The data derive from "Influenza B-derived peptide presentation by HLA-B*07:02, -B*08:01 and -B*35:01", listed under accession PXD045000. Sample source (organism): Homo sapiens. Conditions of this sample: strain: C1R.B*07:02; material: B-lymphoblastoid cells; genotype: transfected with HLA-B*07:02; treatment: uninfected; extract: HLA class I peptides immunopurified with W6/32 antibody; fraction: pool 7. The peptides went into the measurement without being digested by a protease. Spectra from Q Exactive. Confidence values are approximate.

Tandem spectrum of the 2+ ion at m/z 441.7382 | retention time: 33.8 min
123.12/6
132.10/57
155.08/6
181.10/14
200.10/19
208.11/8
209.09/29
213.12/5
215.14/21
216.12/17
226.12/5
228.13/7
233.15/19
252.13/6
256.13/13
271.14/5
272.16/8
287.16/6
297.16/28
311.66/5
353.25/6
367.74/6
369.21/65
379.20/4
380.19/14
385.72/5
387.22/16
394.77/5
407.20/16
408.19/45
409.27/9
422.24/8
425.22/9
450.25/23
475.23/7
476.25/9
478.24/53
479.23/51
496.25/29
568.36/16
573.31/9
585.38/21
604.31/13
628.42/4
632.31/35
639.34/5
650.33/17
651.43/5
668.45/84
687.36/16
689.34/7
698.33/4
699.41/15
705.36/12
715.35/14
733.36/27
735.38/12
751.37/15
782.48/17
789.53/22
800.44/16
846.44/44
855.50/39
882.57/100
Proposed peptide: QPAQAPGTL
Confidence: secure, 99%
Elemental formula: C38H63N11O13
Mass error: +1.3 ppm
Bonds covered: 6 of 8
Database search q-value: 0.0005
Protein: Coiled-coil domain-containing protein 28B (CCDC28B, Q9BUN5)
Species: Homo sapiens
Residues the ladder does not order: Q1-P2, P6-G7
Matched peaks: 132.10 (y1+) | 155.08 (int. PG) | 200.10 (int. AQ) | 208.11 (b2-H2O+) | 209.09 (b2-NH3+) | 215.14 (y2-H2O+) | 226.12 (b2+) | 233.15 (y2+) | 256.13 (int. PGT) | 271.14 (int. AQA) | 272.16 (y3-H2O+) | 297.16 (b3+) | 369.21 (y4-H2O+) | 387.22 (y4+) | 407.20 (b4-H2O+) | 408.19 (b4-NH3+) | 425.22 (b4+) | 478.24 (b5-H2O+) | 479.23 (b5-NH3+) | 496.25 (b5+) | 632.31 (b7-H2O+) | 639.34 (y7-H2O+) | 650.33 (b7+) | 733.36 (b8-H2O+) | 751.37 (b8+)